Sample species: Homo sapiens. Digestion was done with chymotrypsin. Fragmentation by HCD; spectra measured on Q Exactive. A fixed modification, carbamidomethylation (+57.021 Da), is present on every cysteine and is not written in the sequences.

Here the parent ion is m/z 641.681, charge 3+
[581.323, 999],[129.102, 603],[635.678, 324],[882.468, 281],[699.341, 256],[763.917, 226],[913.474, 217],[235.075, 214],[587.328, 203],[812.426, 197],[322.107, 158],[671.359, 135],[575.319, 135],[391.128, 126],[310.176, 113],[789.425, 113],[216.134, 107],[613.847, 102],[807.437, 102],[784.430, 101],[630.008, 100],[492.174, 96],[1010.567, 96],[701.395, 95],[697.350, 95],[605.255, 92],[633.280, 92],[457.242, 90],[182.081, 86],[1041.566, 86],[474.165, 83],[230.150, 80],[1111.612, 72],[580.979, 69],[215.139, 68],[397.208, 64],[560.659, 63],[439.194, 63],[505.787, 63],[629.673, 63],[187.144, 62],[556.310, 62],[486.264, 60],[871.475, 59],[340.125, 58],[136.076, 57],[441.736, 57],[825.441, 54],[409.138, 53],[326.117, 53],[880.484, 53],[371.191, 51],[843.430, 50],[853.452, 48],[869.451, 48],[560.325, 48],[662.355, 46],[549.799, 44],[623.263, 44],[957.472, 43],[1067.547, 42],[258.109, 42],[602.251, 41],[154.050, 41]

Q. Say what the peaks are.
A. [(182.081, "y1"), (310.176, "y2"), (397.208, "y3"), (697.350, "y6"), (825.441, "y7"), (882.468, "y8"), (441.736, "y8^2"), (1010.567, "y9"), (505.787, "y9^2"), (1111.612, "y10"), (556.310, "y10^2"), (560.325, "y15^3"), (699.341, "b6"), (812.426, "b7"), (913.474, "b8"), (457.242, "b8^2"), (1041.566, "b9"), (549.799, "b10^2"), (613.847, "b11^2"), (671.359, "b12^2"), (763.917, "b14^2"), (807.437, "b15^2"), (871.475, "b16^2"), (662.355, "b12-H2O^2"), (784.430, "a7"), (635.678, "precursor-H2O^3"), (136.076, "Imm-Y"), (560.659, "y15^3 isotope")]

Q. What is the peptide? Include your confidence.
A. (ac)-SDRLGQITKGKDGKSKY
Reliability: 99%
Alternative assignments: nothing close